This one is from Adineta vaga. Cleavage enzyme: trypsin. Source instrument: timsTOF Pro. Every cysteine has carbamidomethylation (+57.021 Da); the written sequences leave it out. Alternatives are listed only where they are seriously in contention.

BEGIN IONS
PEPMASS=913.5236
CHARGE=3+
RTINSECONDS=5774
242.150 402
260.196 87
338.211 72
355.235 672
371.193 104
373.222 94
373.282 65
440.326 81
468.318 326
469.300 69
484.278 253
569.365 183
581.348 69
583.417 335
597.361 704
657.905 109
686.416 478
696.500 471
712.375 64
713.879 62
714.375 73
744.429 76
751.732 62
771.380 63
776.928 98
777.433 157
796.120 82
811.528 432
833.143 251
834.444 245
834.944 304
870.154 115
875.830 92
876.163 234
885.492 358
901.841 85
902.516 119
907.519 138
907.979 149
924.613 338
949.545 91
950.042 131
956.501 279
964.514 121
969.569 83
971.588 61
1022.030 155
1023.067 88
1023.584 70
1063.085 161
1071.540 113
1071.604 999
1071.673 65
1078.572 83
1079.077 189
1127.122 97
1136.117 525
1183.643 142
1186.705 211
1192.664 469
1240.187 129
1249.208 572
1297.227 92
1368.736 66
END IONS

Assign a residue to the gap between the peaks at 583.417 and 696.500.
Gap 113.083: leucine or isoleucine (L/I), residue mass 113.084.

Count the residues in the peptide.
Its length is 23 residues.

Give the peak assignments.
242.150,b2
260.196,y2
338.211,b3-NH3
355.235,b3
373.282,y3
440.326,a4
468.318,b4
484.278,internal QLLE
569.365,a5
583.417,y5
597.361,b5
657.905,y11^2
686.416,y12^2
696.500,y6
811.528,y7
885.492,y15^2
907.519,prec-H2O^3
924.613,y8
964.514,b16^2
1022.030,b17^2
1023.067,y17^2
1063.085,y18-NH3^2
1071.604,y18^2
1071.673,y9
1078.572,b18^2
1079.077,b18^2 iso1
1127.122,y19-H2O^2
1136.117,y19^2
1183.643,b20^2
1186.705,y10
1192.664,y20^2
1240.187,b21^2
1249.208,y21^2

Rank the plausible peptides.
LQLLEPFQPWDGKDFIDIPILIK, 90%